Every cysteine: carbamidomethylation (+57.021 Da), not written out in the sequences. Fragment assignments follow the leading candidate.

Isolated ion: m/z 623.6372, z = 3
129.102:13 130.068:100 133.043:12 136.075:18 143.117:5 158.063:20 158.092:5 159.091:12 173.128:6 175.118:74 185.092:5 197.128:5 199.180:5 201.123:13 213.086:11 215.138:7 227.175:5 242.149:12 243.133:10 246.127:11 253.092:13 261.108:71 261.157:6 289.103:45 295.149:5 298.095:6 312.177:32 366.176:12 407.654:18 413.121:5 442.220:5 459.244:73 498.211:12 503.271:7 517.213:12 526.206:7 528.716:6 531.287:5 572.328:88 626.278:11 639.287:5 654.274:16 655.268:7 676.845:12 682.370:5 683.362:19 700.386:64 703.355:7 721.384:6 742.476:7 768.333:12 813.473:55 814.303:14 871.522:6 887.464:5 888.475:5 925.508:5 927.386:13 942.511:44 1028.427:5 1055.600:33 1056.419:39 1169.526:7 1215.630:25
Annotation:
- y1, 175.118
- y2, 312.177
- y3, 459.244
- y4, 572.328
- y5, 700.386
- y6, 813.473
- y7, 942.511
- y8, 1055.600
- y9, 1215.630
- y10++, 676.845
- b1, 158.063
- b2, 289.103
- b4, 517.213
- b5, 654.274
- b6, 814.303
- b6++, 407.654
- b7, 927.386
- b8, 1056.419
- b8++, 528.716
- y1-NH3, 158.092
- y2-NH3, 295.149
- y3-NH3, 442.220
- y5-NH3, 683.362
- a1, 130.068
- a2, 261.108
- a5, 626.278
- a8, 1028.427
- internal-LE-CO, 215.138
- internal-LQ, 242.149
- internal-LE, 243.133
- internal-DH, 253.092
- internal-LF, 261.157
- internal-HC, 298.095
- internal-LDH, 366.176
- internal-DHC, 413.121
- internal-LDHC, 526.206
- imm(C(cam)), 133.043
Top candidate: (+26)-MMLDHCLELQLFHR [0.85]; else something else [0.15]
Matched intensity: 83%
Bond coverage: 12 of 13
From protein: Spectrin alpha chain, non-erythrocytic 1 (Sptan1, P16546)
Location: 1439-1452
Observed mass: 1867.890 Da

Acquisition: The sample analysed here came from Mus musculus. Recorded for this sample: material: whole brain lysate immunoprecipitate; treatment: anti-Gαo IP, GDP; dose: 100 µM nucleotide; extract: gel plug in-gel tryptic digest. For digestion, trypsin was used. The measurements used Q Exactive Plus as the mass spectrometer and HCD for fragmentation.